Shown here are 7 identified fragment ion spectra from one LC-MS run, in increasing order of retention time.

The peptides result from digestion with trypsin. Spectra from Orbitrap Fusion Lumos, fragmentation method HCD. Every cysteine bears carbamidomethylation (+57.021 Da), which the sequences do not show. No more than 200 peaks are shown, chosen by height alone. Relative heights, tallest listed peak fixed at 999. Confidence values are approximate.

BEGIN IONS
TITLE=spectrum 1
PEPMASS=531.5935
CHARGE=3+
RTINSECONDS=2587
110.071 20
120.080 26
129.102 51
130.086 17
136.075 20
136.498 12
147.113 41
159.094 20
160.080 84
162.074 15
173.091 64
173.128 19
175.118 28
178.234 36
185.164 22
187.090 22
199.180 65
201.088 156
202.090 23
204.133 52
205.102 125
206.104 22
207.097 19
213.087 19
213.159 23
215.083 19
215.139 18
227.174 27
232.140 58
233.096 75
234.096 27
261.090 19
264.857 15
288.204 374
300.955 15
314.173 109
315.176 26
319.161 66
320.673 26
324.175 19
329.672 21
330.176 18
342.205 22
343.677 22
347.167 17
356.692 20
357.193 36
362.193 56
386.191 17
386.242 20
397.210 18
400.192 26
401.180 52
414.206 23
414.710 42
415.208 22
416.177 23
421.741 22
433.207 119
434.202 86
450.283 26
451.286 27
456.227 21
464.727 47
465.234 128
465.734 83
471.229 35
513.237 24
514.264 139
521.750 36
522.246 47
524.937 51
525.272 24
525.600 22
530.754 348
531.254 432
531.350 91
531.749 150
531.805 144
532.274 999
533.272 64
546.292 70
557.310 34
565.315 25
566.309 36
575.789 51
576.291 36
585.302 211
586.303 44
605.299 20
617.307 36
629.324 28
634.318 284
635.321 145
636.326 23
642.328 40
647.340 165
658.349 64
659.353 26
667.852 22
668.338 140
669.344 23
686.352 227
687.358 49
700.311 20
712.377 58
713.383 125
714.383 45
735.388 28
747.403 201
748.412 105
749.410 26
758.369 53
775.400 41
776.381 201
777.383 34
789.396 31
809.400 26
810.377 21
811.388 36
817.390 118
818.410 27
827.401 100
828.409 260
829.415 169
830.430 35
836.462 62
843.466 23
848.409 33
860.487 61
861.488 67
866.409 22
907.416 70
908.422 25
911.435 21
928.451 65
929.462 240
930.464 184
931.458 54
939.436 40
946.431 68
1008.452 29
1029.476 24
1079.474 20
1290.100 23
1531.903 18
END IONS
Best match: RDEIATMETINN[+0.9840]GK (98%)
Modifications: deamidation on N12; Elemental formula: C64H109N19O26S; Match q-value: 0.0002
Fragment annotation: 147.113: y1, 204.133: y2, 319.161: y3, 433.207: y4, 546.292: y5, 647.340: y6, 324.175: y6^2+, 776.381: y7, 907.416: y8, 1008.452: y9, 401.180: b3, 514.264: b4, 585.302: b5, 686.352: b6, 343.677: b6^2+, 817.390: b7, 946.431: b8, 129.102: y1-H2O, 130.086: y1-NH3, 416.177: y4-NH3, 629.324: y6-H2O, 758.369: y7-H2O, 668.338: b6-H2O, 400.192: b7-H2O^2+, 1029.476: b9-H2O, 557.310: a5, 658.349: a6, 789.396: a7, 314.173: internal-EIA, 315.176: internal-EIA isotope, 586.303: b5 isotope, 659.353: a6 isotope, 669.344: b6-H2O isotope, 687.358: b6 isotope, 777.383: y7 isotope, 908.422: y8 isotope

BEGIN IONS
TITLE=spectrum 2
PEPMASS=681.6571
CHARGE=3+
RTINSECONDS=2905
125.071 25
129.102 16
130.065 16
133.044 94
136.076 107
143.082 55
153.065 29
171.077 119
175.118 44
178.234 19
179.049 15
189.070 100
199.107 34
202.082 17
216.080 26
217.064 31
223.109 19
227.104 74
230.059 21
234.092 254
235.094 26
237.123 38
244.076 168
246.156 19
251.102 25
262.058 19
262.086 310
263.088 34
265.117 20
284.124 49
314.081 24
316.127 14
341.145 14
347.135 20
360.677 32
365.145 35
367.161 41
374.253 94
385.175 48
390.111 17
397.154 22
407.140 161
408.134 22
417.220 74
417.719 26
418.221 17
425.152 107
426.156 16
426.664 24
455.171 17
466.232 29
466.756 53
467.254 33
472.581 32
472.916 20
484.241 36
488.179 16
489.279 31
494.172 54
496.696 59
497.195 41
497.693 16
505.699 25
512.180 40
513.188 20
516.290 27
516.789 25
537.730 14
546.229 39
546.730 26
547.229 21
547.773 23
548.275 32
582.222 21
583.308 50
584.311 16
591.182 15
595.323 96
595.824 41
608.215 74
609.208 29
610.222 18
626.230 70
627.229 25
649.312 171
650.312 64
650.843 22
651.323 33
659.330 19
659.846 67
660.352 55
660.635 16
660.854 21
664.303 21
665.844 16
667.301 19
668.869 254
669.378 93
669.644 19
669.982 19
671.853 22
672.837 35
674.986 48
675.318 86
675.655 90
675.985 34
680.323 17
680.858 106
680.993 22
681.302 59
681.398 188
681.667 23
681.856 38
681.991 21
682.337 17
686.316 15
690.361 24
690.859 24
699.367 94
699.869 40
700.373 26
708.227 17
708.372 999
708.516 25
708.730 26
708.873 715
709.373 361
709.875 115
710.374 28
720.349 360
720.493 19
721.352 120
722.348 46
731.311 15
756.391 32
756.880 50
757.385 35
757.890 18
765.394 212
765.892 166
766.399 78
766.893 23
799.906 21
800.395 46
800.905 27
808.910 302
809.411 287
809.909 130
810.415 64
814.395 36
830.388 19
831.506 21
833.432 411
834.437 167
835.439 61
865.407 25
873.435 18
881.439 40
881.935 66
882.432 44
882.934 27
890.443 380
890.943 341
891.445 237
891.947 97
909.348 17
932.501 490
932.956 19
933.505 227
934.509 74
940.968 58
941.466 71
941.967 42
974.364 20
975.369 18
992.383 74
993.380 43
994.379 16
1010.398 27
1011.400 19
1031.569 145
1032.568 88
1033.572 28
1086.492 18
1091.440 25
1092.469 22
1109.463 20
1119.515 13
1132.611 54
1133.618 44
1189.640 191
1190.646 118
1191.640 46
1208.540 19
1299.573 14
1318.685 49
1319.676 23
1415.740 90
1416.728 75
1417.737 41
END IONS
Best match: CTYSNPEGTVVLACDKAR at M+2 (99%)
Modifications: only the fixed ones; Elemental formula: C84H137N25O30S2; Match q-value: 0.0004
Fragment annotation: 175.118: y1, 246.156: y2, 374.253: y3, 489.279: y4, 649.312: y5, 720.349: y6, 360.677: y6^2+, 833.432: y7, 417.220: y7^2+, 932.501: y8, 466.756: y8^2+, 1031.569: y9, 516.290: y9^2+, 1132.611: y10, 1189.640: y11, 595.323: y11^2+, 1318.685: y12, 659.846: y12^2+, 1415.740: y13, 708.372: y13^2+, 765.394: y14^2+, 808.910: y15^2+, 890.443: y16^2+, 940.968: y17^2+, 262.086: b2, 425.152: b3, 512.180: b4, 626.230: b5, 909.348: b8, 1010.398: b9, 1109.463: b10, 1208.540: b11, 650.843: y12-H2O^2+, 699.367: y13-H2O^2+, 756.391: y14-H2O^2+, 756.880: y14-NH3^2+, 799.906: y15-H2O^2+, 800.395: y15-NH3^2+, 881.439: y16-H2O^2+, 881.935: y16-NH3^2+, 244.076: b2-H2O, 407.140: b3-H2O, 494.172: b4-H2O, 608.215: b5-H2O, 992.383: b9-H2O, 1091.440: b10-H2O, 133.044: a1, 234.092: a2, 397.154: a3, 674.986: prec-H2O^3+, 675.318: prec-NH3^3+, 680.993: prec^3+, 199.107: internal-PE-CO, 202.082: internal-SN, 223.109: internal-YS-CO, 227.104: internal-PE, 237.123: internal-TY-CO, 251.102: internal-YS, 265.117: internal-TY, 284.124: internal-PEG, 341.145: internal-NPE, 347.135: internal-YSN-H2O, 365.145: internal-YSN, 385.175: internal-PEGT, 484.241: internal-PEGTV, 583.308: internal-PEGTVV, 136.076: Imm-Y, 235.094: a2 isotope, 263.088: b2 isotope, 417.719: y7^2+ isotope, 418.221: y7^2+ 2nd isotope, 426.156: b3 isotope, 467.254: y8^2+ isotope, 516.789: y9^2+ isotope, 584.311: internal-PEGTVV isotope, 595.824: y11^2+ isotope, 627.229: b5 isotope, 650.312: y5 isotope, 660.352: y12^2+ isotope, 660.854: y12^2+ 2nd isotope, 675.655: prec-NH3^3+ isotope, 675.985: prec-NH3^3+ 2nd isotope, 699.869: y13-H2O^2+ isotope, 700.373: y13-H2O^2+ 2nd isotope, 708.873: y13^2+ isotope, 709.373: y13^2+ 2nd isotope, 709.875: y13^2+ 3rd isotope, 721.352: y6 isotope, 722.348: y6 2nd isotope, 757.385: y14-NH3^2+ isotope, 757.890: y14-NH3^2+ 2nd isotope, 765.892: y14^2+ isotope, 766.399: y14^2+ 2nd isotope, 809.411: y15^2+ isotope, 809.909: y15^2+ 2nd isotope, 810.415: y15^2+ 3rd isotope, 834.437: y7 isotope, 835.439: y7 2nd isotope, 882.432: y16-NH3^2+ isotope, 882.934: y16-NH3^2+ 2nd isotope, 890.943: y16^2+ isotope, 891.445: y16^2+ 2nd isotope, 891.947: y16^2+ 3rd isotope, 933.505: y8 isotope, 934.509: y8 2nd isotope, 941.466: y17^2+ isotope, 941.967: y17^2+ 2nd isotope, 993.380: b9-H2O isotope, 994.379: b9-H2O 2nd isotope, 1011.400: b9 isotope, 1032.568: y9 isotope, 1033.572: y9 2nd isotope, 1133.618: y10 isotope, 1190.646: y11 isotope, 1191.640: y11 2nd isotope

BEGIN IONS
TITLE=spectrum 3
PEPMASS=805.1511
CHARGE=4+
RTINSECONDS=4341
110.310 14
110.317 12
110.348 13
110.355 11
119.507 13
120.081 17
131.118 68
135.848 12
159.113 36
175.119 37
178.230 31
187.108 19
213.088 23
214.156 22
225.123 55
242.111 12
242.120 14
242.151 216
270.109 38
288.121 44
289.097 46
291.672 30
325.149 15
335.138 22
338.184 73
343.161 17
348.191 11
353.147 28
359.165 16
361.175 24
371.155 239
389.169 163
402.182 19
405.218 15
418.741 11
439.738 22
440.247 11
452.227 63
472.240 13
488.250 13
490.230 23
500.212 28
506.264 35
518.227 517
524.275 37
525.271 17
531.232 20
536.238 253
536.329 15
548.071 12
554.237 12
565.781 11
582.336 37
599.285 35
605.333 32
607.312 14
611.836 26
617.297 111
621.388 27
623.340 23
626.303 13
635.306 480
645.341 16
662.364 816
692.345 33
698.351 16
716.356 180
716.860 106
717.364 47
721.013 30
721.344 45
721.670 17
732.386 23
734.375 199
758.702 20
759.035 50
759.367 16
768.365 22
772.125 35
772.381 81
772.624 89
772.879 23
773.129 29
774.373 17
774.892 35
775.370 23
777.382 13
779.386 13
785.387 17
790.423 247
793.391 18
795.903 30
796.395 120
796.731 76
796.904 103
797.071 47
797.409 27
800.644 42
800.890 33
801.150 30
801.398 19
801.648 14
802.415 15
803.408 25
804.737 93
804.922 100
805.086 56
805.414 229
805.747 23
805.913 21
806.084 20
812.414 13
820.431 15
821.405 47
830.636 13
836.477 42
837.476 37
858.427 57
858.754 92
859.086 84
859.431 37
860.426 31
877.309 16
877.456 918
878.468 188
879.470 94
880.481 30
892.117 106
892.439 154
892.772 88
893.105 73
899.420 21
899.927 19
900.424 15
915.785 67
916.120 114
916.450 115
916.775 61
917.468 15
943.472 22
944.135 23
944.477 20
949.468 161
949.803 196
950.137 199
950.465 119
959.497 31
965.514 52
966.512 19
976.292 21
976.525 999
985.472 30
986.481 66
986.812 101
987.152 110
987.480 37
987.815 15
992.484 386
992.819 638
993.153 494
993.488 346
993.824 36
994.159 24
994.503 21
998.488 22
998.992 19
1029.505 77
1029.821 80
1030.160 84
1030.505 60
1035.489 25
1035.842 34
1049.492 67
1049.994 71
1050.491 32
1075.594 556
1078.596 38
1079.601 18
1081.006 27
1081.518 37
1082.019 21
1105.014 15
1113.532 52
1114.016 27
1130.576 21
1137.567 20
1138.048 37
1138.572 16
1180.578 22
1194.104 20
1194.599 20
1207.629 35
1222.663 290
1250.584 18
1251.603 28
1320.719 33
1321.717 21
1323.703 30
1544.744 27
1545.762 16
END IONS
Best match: LQETATWLLSQQRDDGPFHDPCPVIHR at M+1 (90%)
Modifications: only the fixed ones; Elemental formula: C141H214N42O43S; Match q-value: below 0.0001
Fragment annotation: 175.119: y1, 621.388: y5, 439.738: y7^2+, 1130.576: y9, 565.781: y9^2+, 716.356: y12^2+, 1081.006: y18^2+, 721.013: y18^3+, 1137.567: y19^2+, 758.702: y19^3+, 1194.104: y20^2+, 796.395: y20^3+, 858.427: y21^3+, 892.117: y22^3+, 915.785: y23^3+, 949.468: y24^3+, 992.484: y25^3+, 242.151: b2, 472.240: b4, 943.472: b8, 488.250: y8-H2O^2+, 1113.532: y9-NH3, 225.123: b2-NH3, 525.271: b5-H2O, 1035.489: b18-NH3^2+, 214.156: a2, 800.644: prec-NH3^4+, 120.081: Imm-F, 716.860: y12^2+ isotope, 717.364: y12^2+ 2nd isotope, 721.344: y18^3+ isotope, 759.035: y19^3+ isotope, 759.367: y19^3+ 2nd isotope, 796.731: y20^3+ isotope, 797.071: y20^3+ 2nd isotope, 797.409: y20^3+ 3rd isotope, 800.890: prec-NH3^4+ isotope, 858.754: y21^3+ isotope, 859.086: y21^3+ 2nd isotope, 916.120: y23^3+ isotope, 916.450: y23^3+ 2nd isotope, 944.477: b8 isotope, 949.803: y24^3+ isotope, 950.137: y24^3+ 2nd isotope, 950.465: y24^3+ 3rd isotope, 992.819: y25^3+ isotope, 993.153: y25^3+ 2nd isotope, 993.488: y25^3+ 3rd isotope, 1194.599: y20^2+ isotope

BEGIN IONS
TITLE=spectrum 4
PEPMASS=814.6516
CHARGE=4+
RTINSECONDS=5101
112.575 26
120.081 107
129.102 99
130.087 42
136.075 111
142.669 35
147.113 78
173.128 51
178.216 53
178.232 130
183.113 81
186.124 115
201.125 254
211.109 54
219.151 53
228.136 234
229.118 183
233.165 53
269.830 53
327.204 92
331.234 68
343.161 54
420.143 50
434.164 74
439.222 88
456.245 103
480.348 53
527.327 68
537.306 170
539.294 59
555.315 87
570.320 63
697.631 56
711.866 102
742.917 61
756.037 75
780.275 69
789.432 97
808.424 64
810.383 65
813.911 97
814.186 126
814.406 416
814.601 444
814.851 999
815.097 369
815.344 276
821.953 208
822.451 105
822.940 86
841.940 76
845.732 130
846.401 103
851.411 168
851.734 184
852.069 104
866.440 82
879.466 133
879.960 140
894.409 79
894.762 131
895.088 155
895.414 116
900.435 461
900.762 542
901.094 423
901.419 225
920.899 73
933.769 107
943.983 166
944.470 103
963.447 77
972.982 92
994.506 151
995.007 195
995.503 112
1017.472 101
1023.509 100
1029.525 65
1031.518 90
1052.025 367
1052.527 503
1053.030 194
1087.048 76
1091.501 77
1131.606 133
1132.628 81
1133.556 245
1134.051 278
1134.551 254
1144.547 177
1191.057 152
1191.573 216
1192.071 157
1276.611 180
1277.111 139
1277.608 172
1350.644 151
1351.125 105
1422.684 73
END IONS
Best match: EVLNVFGNDYDTEDGTGVRDYIHVVDLAK at M+2 (98%)
Modifications: none; Elemental formula: C143H217N37O50; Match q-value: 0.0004
Fragment annotation: 147.113: y1, 331.234: y3, 742.917: y13^2+, 821.953: y15^2+, 879.466: y16^2+, 943.983: y17^2+, 994.506: y18^2+, 1052.025: y19^2+, 1133.556: y20^2+, 756.037: y20^3+, 1191.057: y21^2+, 1276.611: y23^2+, 851.411: y23^3+, 900.435: y24^3+, 229.118: b2, 456.245: b4, 555.315: b5, 129.102: y1-H2O, 130.087: y1-NH3, 527.327: y5-H2O, 211.109: b2-H2O, 439.222: b4-NH3, 537.306: b5-H2O, 201.125: a2, 228.136: internal-LN, 327.204: internal-VLN, 120.081: Imm-F, 136.075: Imm-Y, 822.451: y15^2+ isotope, 900.762: y24^3+ isotope, 901.094: y24^3+ 2nd isotope, 995.007: y18^2+ isotope, 995.503: y18^2+ 2nd isotope, 1052.527: y19^2+ isotope, 1053.030: y19^2+ 2nd isotope, 1134.051: y20^2+ isotope, 1134.551: y20^2+ 2nd isotope, 1277.111: y23^2+ isotope, 1277.608: y23^2+ 2nd isotope

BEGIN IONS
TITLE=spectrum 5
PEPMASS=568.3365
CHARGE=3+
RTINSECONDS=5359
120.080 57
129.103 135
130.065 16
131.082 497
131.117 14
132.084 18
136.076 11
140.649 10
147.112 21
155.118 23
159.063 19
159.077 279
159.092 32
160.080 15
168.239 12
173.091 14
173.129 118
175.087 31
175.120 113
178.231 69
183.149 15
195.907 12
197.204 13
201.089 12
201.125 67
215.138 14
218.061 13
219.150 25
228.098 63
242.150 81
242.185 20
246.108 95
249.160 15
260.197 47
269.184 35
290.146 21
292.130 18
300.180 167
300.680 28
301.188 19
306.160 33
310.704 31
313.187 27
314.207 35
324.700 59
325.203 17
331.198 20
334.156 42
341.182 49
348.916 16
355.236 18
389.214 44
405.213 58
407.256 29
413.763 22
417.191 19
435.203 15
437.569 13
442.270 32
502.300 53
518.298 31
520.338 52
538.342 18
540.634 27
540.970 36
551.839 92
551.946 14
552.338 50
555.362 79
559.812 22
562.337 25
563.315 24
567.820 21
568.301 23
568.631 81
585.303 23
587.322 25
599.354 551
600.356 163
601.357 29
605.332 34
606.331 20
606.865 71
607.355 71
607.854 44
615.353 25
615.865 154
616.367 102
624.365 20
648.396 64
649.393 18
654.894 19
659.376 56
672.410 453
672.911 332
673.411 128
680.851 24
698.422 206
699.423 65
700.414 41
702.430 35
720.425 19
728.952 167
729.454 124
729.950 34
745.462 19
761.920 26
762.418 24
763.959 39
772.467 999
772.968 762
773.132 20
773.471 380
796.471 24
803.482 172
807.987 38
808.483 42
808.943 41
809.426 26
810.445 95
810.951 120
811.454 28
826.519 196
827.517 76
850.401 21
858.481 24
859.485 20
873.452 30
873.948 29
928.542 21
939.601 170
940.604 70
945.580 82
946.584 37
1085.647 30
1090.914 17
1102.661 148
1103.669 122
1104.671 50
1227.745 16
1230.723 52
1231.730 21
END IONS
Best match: SASILQYLKVPLVDR at M+1 (99%)
Modifications: none; Elemental formula: C78H132N20O22; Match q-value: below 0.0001
Fragment annotation: 175.120: y1, 290.146: y2, 389.214: y3, 502.300: y4, 599.354: y5, 300.180: y5^2+, 698.422: y6, 826.519: y7, 413.763: y7^2+, 939.601: y8, 1102.661: y9, 551.839: y9^2+, 1230.723: y10, 615.865: y10^2+, 672.410: y11^2+, 728.952: y12^2+, 772.467: y13^2+, 807.987: y14^2+, 159.077: b2, 246.108: b3, 606.865: y10-H2O^2+, 607.355: y10-NH3^2+, 763.959: y13-NH3^2+, 228.098: b3-H2O, 341.182: b4-H2O, 858.481: b8-H2O, 1085.647: b10-H2O, 648.396: b12-H2O^2+, 131.082: a2, 173.129: internal-SI-CO, 201.125: internal-SI, 242.150: internal-LQ, 242.185: internal-LK, 292.130: internal-QY, 314.207: internal-SIL, 355.236: internal-ILQ, 405.213: internal-LQY, 442.270: internal-SILQ, 518.298: internal-ILQY, 136.076: Imm-Y, 132.084: a2 isotope, 160.080: b2 isotope, 300.680: y5^2+ isotope, 552.338: y9^2+ isotope, 600.356: y5 isotope, 601.357: y5 2nd isotope, 607.854: y10-NH3^2+ isotope, 616.367: y10^2+ isotope, 672.911: y11^2+ isotope, 673.411: y11^2+ 2nd isotope, 699.423: y6 isotope, 729.454: y12^2+ isotope, 729.950: y12^2+ 2nd isotope, 772.968: y13^2+ isotope, 773.471: y13^2+ 2nd isotope, 808.483: y14^2+ isotope, 827.517: y7 isotope, 859.485: b8-H2O isotope, 940.604: y8 isotope, 1103.669: y9 isotope, 1104.671: y9 2nd isotope, 1231.730: y10 isotope

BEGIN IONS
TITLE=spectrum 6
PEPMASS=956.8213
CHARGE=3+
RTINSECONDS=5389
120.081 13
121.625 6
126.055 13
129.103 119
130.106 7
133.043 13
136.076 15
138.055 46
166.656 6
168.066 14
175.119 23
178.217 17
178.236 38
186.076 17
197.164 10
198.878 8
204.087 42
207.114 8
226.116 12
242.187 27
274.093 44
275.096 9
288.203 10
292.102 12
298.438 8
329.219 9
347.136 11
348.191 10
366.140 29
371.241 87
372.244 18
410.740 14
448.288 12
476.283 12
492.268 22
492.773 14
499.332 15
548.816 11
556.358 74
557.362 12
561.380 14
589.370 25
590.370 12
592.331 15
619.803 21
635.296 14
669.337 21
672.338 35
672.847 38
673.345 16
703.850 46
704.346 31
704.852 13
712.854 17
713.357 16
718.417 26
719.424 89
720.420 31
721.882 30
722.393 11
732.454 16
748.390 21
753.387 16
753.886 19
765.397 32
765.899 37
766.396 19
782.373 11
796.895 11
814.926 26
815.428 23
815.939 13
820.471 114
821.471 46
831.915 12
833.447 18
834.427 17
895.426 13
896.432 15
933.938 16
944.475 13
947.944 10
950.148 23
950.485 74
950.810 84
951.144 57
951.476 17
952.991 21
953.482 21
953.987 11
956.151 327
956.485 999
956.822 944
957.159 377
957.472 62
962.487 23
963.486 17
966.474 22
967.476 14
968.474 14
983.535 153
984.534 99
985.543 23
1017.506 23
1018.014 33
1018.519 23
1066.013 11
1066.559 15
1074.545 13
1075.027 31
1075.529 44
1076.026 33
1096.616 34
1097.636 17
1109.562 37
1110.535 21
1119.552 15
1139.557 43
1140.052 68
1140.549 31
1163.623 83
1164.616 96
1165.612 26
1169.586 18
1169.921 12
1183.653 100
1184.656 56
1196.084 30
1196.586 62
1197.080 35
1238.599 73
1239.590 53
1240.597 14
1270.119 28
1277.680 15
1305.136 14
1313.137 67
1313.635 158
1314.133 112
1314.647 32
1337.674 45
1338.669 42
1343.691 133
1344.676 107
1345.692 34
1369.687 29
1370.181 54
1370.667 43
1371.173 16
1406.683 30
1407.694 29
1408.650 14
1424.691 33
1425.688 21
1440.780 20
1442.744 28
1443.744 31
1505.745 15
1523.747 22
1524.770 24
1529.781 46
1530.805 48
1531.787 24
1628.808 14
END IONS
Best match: KISFLEDEFEVSVCSLYTYGKPVR at M+2 (99%)
Modifications: only the fixed ones; Elemental formula: C131H200N30O40S; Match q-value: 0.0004
Fragment annotation: 175.119: y1, 371.241: y3, 499.332: y4, 556.358: y5, 719.424: y6, 820.471: y7, 410.740: y7^2+, 983.535: y8, 492.268: y8^2+, 1096.616: y9, 548.816: y9^2+, 1183.653: y10, 592.331: y10^2+, 1343.691: y11, 672.338: y11^2+, 1442.744: y12, 721.882: y12^2+, 1529.781: y13, 765.397: y13^2+, 814.926: y14^2+, 952.991: y16^2+, 1017.506: y17^2+, 1075.027: y18^2+, 1139.557: y19^2+, 1196.084: y20^2+, 1313.137: y22^2+, 1369.687: y23^2+, 242.187: b2, 329.219: b3, 476.283: b4, 589.370: b5, 718.417: b6, 833.447: b7, 962.487: b8, 1109.562: b9, 1238.599: b10, 619.803: b10^2+, 1337.674: b11, 669.337: b11^2+, 1424.691: b12, 712.854: b12^2+, 944.475: b8-H2O, 1406.683: b12-H2O, 703.850: b12-H2O^2+, 1505.745: b13-H2O, 753.387: b13-H2O^2+, 753.886: b13-NH3^2+, 933.938: b16-NH3^2+, 1066.013: b18-NH3^2+, 561.380: a5, 950.148: prec-H2O^3+, 950.485: prec-NH3^3+, 956.151: prec^3+, 348.191: internal-ISF, 120.081: Imm-F, 133.043: Imm-C(cam), 136.076: Imm-Y, 372.244: y3 isotope, 492.773: y8^2+ isotope, 557.362: y5 isotope, 590.370: b5 isotope, 704.346: b12-H2O^2+ isotope, 704.852: b12-H2O^2+ 2nd isotope, 713.357: b12^2+ isotope, 765.899: y13^2+ isotope, 766.396: y13^2+ 2nd isotope, 815.428: y14^2+ isotope, 821.471: y7 isotope, 956.485: prec^3+ isotope, 956.822: prec^3+ 2nd isotope, 957.159: prec^3+ 3rd isotope, 963.486: b8 isotope, 984.534: y8 isotope, 985.543: y8 2nd isotope, 1018.014: y17^2+ isotope, 1018.519: y17^2+ 2nd isotope, 1075.529: y18^2+ isotope, 1076.026: y18^2+ 2nd isotope, 1140.052: y19^2+ isotope, 1140.549: y19^2+ 2nd isotope, 1184.656: y10 isotope, 1196.586: y20^2+ isotope, 1197.080: y20^2+ 2nd isotope, 1313.635: y22^2+ isotope, 1314.133: y22^2+ 2nd isotope, 1338.669: b11 isotope, 1370.181: y23^2+ isotope, 1407.694: b12-H2O isotope, 1425.688: b12 isotope, 1443.744: y12 isotope

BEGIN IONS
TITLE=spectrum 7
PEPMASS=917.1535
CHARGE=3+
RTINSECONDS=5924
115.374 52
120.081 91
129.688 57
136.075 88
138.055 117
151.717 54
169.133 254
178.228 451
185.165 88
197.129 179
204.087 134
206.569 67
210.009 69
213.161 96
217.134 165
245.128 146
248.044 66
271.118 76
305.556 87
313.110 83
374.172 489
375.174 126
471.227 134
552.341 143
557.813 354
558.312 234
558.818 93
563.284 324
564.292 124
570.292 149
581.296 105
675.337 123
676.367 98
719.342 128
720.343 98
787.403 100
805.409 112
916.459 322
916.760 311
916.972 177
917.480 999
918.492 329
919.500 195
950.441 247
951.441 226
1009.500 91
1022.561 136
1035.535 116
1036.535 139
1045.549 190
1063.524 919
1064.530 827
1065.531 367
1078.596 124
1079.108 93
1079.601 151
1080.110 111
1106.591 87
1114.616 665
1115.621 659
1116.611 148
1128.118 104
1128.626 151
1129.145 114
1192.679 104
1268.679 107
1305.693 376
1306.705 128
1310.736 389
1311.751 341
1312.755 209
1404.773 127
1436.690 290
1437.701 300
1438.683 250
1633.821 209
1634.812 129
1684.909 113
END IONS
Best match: YGIRDDMVLPFEPVPVIEIPDFGK at M+3 (90%)
Modifications: none; Elemental formula: C129H196N28O36S; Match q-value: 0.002
Fragment annotation: 563.284: y5, 676.367: y6, 805.409: y7, 1114.616: y10, 557.813: y10^2+, 1310.736: y12, 950.441: b8, 1063.524: b9, 1436.690: b12, 787.403: y7-H2O, 1035.535: a9, 374.172: internal-PFE, 471.227: internal-PFEP, 552.341: internal-PVIEI, 570.292: internal-PFEPV, 120.081: Imm-F, 136.075: Imm-Y, 375.174: internal-PFE isotope, 558.312: y10^2+ isotope, 558.818: y10^2+ 2nd isotope, 564.292: y5 isotope, 951.441: b8 isotope, 1036.535: a9 isotope, 1064.530: b9 isotope, 1065.531: b9 2nd isotope, 1115.621: y10 isotope, 1311.751: y12 isotope, 1312.755: y12 2nd isotope, 1437.701: b12 isotope